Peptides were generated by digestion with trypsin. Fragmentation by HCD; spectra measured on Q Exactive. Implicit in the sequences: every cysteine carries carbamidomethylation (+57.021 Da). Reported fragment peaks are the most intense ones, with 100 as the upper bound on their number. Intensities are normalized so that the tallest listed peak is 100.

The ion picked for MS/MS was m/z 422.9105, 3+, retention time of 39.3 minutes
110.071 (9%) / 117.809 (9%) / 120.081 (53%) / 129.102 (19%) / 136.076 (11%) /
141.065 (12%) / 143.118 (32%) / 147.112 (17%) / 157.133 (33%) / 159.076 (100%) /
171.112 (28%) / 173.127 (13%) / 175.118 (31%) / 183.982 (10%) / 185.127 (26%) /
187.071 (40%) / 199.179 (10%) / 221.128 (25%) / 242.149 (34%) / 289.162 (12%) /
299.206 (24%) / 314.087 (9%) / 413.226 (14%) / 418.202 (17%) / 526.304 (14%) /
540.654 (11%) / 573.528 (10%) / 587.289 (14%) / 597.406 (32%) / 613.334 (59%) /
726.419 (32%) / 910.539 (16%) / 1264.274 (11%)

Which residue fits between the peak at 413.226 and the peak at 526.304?
The distance between the peaks is 113.078, which fits the residue mass of leucine or isoleucine (L/I), 113.084.

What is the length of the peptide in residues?
The peptide is 12 residues long.

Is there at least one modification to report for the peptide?
No, none to report.

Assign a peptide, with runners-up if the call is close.
DAGIALLSITHR (0.99)

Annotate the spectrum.
175.12 y1, 413.23 y3, 526.30 y4, 613.33 y5, 726.42 y6, 910.54 y8, 187.07 b2, 159.08 a2, 242.15 AGI internal, 110.07 H immonium

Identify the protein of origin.
ATP-binding cassette sub-family D member 1 (ABCD1, P33897), residues 649 to 660.

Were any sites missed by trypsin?
Count: 0.